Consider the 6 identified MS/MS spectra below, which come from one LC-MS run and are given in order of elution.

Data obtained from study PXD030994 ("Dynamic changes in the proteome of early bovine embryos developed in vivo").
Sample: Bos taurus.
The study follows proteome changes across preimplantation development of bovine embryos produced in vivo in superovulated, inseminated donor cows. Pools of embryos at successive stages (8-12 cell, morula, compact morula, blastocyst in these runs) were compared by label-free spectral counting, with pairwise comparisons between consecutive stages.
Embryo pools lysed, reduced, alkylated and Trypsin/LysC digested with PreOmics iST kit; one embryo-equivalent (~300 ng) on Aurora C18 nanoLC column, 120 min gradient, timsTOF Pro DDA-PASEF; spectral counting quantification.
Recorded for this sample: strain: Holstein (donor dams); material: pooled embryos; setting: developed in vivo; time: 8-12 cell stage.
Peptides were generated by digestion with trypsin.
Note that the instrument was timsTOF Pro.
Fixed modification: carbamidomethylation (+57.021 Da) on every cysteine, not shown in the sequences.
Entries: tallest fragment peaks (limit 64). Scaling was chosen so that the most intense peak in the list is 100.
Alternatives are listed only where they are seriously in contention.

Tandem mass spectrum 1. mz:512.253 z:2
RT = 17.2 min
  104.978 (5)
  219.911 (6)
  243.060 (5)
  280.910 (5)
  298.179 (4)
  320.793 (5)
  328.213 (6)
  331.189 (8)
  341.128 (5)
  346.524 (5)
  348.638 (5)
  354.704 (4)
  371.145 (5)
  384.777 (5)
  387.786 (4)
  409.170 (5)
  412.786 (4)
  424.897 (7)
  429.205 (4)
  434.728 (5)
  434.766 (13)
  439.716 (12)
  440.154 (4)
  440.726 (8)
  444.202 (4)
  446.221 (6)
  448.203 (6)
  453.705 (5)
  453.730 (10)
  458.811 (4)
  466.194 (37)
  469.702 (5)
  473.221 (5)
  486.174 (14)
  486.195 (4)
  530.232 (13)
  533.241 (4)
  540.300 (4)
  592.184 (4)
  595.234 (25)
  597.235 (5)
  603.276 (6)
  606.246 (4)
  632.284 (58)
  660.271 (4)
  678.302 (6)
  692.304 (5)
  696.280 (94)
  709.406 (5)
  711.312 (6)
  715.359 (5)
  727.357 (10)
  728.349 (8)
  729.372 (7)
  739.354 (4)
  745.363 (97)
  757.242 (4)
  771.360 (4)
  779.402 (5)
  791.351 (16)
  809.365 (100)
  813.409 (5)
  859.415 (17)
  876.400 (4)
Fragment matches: 409.170 y3, 466.194 y4, 595.234 y5, 696.280 y6, 809.365 y7, 632.284 y6-CH4SO, 745.363 y7-CH4SO, 791.351 y7-H2O, 540.300 b5-H2O
Sequence: TLLTEGM(ox)DK, probability 0.99
Monoisotopic mass: 1022.4954 Da
From protein: UDP-glucose ceramide glucosyltransferase-like 1 (UGGT2, A0AAA9RVW3)
Residues: 827-835
Taxon: Bos taurus
Measured neutral mass: 1022.491 Da

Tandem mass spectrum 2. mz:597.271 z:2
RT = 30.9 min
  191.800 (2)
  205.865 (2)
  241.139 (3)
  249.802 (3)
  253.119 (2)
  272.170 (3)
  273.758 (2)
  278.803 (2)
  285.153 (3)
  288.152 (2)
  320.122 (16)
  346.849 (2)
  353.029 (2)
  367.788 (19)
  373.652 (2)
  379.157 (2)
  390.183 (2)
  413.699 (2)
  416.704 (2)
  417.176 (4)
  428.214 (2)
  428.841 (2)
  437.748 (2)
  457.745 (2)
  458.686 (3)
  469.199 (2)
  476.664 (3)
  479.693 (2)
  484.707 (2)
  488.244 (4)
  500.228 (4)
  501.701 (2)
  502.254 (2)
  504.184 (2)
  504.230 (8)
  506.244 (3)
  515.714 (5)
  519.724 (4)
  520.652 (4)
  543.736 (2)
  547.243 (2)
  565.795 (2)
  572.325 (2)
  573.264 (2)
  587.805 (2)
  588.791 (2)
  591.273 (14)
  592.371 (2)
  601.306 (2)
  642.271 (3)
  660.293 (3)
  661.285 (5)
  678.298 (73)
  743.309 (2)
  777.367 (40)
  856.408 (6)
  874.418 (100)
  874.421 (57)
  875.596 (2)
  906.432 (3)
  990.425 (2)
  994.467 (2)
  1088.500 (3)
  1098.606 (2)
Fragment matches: 504.230 y4, 591.273 y5, 678.298 y6, 777.367 y7, 874.421 y8, 320.122 b3, 417.176 b4, 573.264 y5-H2O, 660.293 y6-H2O, 661.285 y6-NH3, 856.408 y8-H2O, 502.254 y9-H2O^2
Sequence: DGFPVSSEAER, probability 0.90
Monoisotopic mass: 1192.5360 Da
From protein: Endoplasmic reticulum-Golgi intermediate compartment protein 3 (ERGIC3, Q5EAE0)
Residues: 111-121
Taxon: Bos taurus
Measured neutral mass: 1192.527 Da

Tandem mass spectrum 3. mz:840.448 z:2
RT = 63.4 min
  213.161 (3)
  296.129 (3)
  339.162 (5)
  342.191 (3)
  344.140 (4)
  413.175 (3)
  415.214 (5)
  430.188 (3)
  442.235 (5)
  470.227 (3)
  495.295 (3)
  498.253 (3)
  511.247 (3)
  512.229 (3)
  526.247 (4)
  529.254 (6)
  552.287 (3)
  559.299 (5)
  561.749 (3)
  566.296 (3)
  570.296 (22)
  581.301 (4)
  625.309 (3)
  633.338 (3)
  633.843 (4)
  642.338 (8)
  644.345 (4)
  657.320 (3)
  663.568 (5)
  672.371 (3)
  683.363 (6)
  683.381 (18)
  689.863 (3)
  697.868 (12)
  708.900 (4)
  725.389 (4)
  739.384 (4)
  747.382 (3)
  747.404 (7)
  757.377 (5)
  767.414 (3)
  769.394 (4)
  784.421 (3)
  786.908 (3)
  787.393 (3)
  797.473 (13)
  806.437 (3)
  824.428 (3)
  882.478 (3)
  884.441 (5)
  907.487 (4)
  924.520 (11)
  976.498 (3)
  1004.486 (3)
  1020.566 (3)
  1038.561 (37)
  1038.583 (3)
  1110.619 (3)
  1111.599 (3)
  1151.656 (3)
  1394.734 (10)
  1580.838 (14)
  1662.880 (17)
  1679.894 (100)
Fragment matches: 442.235 y4, 570.296 y5, 683.381 y6, 924.520 y8, 1038.561 y9, 1151.656 y10, 633.338 y11^2, 1394.734 y12, 697.868 y12^2, 747.404 y13^2, 1580.838 y14, 415.214 b4, 529.254 b5, 642.338 b6, 884.441 b8, 1110.619 b10, 767.414 b14^2, 552.287 y5-H2O, 907.487 y8-NH3, 1020.566 y9-H2O, 511.247 b5-H2O, 512.229 b5-NH3, 625.309 b6-NH3, 1679.894 parent, 430.188 internal SVEN, 633.843 y11^2 13C
Sequence: VSVENINQLLQSAHK, probability 0.99
Monoisotopic mass: 1678.9002 Da
From protein: Anamorsin (CIAPIN1, Q5EAC7)
Residues: 42-56
Taxon: Bos taurus
Measured neutral mass: 1678.881 Da

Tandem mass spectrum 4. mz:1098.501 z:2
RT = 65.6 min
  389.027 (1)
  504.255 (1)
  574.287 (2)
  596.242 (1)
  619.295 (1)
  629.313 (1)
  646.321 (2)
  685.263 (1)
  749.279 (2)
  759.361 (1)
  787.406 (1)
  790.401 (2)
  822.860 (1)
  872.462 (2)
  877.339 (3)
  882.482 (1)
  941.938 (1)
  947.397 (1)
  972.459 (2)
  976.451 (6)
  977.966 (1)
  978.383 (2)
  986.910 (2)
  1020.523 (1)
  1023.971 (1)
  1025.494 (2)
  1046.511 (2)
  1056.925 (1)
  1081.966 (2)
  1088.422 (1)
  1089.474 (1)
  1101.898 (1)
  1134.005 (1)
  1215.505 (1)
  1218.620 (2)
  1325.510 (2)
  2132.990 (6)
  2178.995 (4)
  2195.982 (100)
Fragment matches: 574.287 y5, 759.361 y7, 872.462 y8, 1218.620 y11, 976.451 y17^2, 749.279 b6, 877.339 b7, 978.383 b8, 1088.422 b9-H2O, 2195.982 parent
Sequence: M(ox)PPYDEQTQAFINAAQEAR, probability 0.90
Monoisotopic mass: 2194.9953 Da
From protein: Glucosidase 2 subunit beta (PRKCSH, Q28034)
Residues: 361-379
Taxon: Bos taurus
Measured neutral mass: 2194.987 Da

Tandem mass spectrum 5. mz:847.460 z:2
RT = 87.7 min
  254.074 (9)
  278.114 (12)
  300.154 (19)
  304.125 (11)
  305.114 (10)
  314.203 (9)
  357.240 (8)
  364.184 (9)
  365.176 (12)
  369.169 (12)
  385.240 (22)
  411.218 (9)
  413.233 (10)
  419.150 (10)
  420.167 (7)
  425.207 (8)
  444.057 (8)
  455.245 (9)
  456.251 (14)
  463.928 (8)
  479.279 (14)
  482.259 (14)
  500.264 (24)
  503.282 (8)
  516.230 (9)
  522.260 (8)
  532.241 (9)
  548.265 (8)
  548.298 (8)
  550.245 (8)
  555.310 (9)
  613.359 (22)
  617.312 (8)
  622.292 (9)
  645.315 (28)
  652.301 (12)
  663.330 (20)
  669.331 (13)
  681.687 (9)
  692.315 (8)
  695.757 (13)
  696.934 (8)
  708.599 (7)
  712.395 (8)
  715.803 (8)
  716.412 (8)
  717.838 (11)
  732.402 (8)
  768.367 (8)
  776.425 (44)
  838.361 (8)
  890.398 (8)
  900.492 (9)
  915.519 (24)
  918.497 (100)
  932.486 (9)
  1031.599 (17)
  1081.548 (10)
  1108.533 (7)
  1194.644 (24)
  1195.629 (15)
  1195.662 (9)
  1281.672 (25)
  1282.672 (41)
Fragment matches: 357.240 y3, 613.359 y6, 1031.599 y10, 1194.644 y11, 1281.672 y12, 300.154 b3, 413.233 b4, 500.264 b5, 663.330 b6, 776.425 b7, 918.497 b9, 1081.548 b10, 482.259 b5-H2O, 645.315 b6-H2O, 900.492 b9-H2O, 385.240 a4, 314.203 internal LIS, 364.184 internal ISY
Sequence: ADLISYLAAYNAAPLK, probability 0.90
Monoisotopic mass: 1692.9087 Da
From protein: Tyrosyl-DNA phosphodiesterase 1 (TDP1, A0AAA9T3H0)
Residues: 325-340
Taxon: Bos taurus
Measured neutral mass: 1692.905 Da

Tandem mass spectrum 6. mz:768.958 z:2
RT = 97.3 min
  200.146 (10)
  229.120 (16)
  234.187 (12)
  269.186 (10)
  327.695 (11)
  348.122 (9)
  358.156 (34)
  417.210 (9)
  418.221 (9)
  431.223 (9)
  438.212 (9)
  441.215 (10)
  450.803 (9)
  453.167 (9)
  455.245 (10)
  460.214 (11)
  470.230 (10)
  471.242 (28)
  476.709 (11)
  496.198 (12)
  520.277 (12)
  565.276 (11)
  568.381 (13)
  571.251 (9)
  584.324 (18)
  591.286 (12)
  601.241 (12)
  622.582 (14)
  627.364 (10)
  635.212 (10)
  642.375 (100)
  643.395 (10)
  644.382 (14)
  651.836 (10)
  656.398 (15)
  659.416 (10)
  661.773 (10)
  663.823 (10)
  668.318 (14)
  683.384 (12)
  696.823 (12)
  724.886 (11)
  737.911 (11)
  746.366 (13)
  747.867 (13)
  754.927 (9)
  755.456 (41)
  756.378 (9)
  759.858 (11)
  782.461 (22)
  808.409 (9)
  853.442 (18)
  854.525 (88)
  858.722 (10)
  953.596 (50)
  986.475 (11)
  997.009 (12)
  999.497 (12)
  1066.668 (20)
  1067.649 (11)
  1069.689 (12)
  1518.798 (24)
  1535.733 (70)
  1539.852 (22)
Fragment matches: 642.375 y6, 755.456 y7, 854.525 y8, 953.596 y9, 1066.668 y10, 229.120 b2, 358.156 b3, 471.242 b4, 584.324 b5, 683.384 b6, 782.461 b7
Sequence: DIELLVVLPGDIIK, probability 0.99
Monoisotopic mass: 1535.9174 Da
From protein: Cordon-bleu WH2 repeat protein like 1 (COBLL1, A0A3Q1NNE9)
Residues: 85-98
Taxon: Bos taurus
Measured neutral mass: 1535.901 Da